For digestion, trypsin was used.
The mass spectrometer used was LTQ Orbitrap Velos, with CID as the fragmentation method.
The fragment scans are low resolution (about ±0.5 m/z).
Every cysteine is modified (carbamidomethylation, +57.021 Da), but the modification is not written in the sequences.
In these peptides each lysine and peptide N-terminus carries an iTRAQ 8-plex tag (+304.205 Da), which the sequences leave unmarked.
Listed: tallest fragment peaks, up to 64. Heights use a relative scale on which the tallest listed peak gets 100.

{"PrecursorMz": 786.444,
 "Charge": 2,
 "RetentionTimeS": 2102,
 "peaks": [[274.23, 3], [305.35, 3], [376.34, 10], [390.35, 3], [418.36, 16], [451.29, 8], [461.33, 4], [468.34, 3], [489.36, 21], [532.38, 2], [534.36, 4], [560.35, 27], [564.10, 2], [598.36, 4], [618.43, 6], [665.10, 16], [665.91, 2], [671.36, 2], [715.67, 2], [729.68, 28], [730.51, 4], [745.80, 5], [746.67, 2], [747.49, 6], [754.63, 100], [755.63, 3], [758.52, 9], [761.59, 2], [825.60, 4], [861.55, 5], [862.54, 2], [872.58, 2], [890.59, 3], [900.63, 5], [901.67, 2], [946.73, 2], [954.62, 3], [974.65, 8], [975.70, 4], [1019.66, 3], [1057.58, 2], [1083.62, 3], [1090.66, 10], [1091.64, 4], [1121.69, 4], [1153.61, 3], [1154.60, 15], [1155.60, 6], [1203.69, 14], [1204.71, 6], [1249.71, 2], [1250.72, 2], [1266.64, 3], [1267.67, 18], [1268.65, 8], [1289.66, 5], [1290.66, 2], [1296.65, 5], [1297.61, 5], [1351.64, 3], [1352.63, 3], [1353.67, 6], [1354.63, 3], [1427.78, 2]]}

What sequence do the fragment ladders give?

Precursor m/z = 786.444, charge = 2+, neutral mass = 1570.873 Da.

The y ions, taken from the C-terminus, build up from water plus a proton (19.018):
y1 451.29: +432.27 = K(+304.21)
y2 598.36: +147.07 = tentatively F, or M(+15.99)
y4 825.60: +227.24 = a gap that fits A + R, or L/I + N, or Q + V (order open)
y5 954.62: +129.02 = E
y6 1083.62: +129.00 = E
y7 1154.60: +70.98 = A
From the final y ion to the full peptide (MH+): 417.28 = L/I with the terminal +304.21

Reading from the N-terminal end, the b series starts at a proton (1.007):
b1 418.36: +417.35 = L/I with the terminal +304.21
b2 489.36: +71.00 = A
b3 618.43: +129.07 = E
b4 747.49: +129.06 = E
b5 861.55: +114.06 = N
b6 974.65: +113.10 = L/I
b7 1121.69: +147.04 = tentatively F, or M(+15.99)
Remaining mass between the last b ion and MH+ - H2O: 432.18 = K(+304.21)

These singly charged ions give only part of the sequence: LAEENL[147.04]K. Mass does not tell L from I, so L stands for either.

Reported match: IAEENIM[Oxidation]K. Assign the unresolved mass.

147.04: M[Oxidation], 147.035 by calculation
Total: 1570.885 Da calculated, 1570.873 Da from the precursor.

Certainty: high
Ion assignments: 489.36 is b2, 418.36 is b1, 1154.60 is y7, 451.29 is y1, 974.65 is b6, 747.49 is b4, 618.43 is b3, 1155.60 is y7 isotope, 861.55 is b5, 1121.69 is b7, 825.60 is y4, 598.36 is y2, 461.33 is a2, 975.70 is b6 isotope, 954.62 is y5, 390.35 is a1, 1083.62 is y6, 862.54 is b5 isotope